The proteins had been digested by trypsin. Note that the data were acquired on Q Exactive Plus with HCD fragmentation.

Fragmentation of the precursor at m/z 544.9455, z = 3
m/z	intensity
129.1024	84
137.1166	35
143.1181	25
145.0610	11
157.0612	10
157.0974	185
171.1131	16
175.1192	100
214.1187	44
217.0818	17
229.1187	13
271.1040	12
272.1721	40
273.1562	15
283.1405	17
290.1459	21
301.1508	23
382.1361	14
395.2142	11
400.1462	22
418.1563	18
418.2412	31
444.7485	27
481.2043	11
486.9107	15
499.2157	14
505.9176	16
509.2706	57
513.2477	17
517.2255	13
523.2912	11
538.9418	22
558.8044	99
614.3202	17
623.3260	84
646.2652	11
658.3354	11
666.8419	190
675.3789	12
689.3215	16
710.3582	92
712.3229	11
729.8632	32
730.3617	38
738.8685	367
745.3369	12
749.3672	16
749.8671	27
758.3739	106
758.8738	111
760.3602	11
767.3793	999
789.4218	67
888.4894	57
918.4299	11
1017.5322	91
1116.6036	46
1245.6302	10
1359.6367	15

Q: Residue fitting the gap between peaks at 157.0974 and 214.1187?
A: Delta = 57.0213; match: glycine (G) (residue mass 57.0215).

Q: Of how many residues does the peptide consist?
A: Number of residues: 15.

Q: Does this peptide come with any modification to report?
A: The answer is no.

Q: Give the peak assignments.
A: 175.1192 y1 +R | 290.1459 y2 +D | 418.2412 y3 +K | 675.3789 y5 +EK | 789.4218 y6 +N | 395.2142 y6²⁺ | 888.4894 y7 +V | 444.7485 y7²⁺ | 1017.5322 y8 +E | 509.2706 y8²⁺ | 1116.6036 y9 +V | 558.8044 y9²⁺ | 623.3260 y10²⁺ +E | 666.8419 y11²⁺ +S | 710.3582 y12²⁺ +S | 738.8685 y13²⁺ +G | 767.3793 y14²⁺ +G | 157.0974 b2 +VG | 214.1187 b3 +G | 301.1508 b4 +S | 517.2255 b6 +SE | 745.3369 b8 +VE | 729.8632 b14²⁺ | 614.3202 y10-H2O²⁺ | 730.3617 y13-NH3²⁺ | 758.3739 y14-H2O²⁺ | 283.1405 b4-H2O | 499.2157 b6-H2O | 129.1024 a2 | 273.1562 a4 | 538.9418 parent-H2O³⁺ | 145.0610 int. GS | 217.0818 int. SE | 229.1187 int. EV | 758.8738 y14-H2O²⁺ M+1

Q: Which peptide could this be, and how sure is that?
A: VGGSSEVEVNEKKDR
Estimated confidence: near certain, 99%